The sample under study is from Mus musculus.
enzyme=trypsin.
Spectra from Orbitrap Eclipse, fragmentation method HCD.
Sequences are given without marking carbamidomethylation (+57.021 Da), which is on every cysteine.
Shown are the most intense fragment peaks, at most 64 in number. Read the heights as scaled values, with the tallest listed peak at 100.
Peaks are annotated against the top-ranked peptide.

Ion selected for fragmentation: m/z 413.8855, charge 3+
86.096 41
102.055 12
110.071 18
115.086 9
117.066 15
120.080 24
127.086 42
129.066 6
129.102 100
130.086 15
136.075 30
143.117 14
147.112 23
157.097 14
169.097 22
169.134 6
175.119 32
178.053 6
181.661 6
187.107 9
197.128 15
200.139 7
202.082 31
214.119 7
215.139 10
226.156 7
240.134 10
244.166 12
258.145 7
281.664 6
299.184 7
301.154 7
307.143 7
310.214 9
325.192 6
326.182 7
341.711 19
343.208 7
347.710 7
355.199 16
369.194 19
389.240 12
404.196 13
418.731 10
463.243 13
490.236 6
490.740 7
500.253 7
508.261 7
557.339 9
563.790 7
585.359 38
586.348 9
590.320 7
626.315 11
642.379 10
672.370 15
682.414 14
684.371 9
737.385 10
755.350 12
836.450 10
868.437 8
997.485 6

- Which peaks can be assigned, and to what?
  immonium H = 110.07; immonium F = 120.08; y1-H2O = 129.10; y1-NH3 = 130.09; y1 = 147.11; b3-H2O²⁺ = 187.11; y2 = 307.14; b6²⁺ = 369.19; y3 = 404.20; b7²⁺ = 418.73; b5 = 590.32; b6 = 737.39; b7 = 836.45

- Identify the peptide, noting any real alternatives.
  1. HRPQAFVPCK	firm, 99%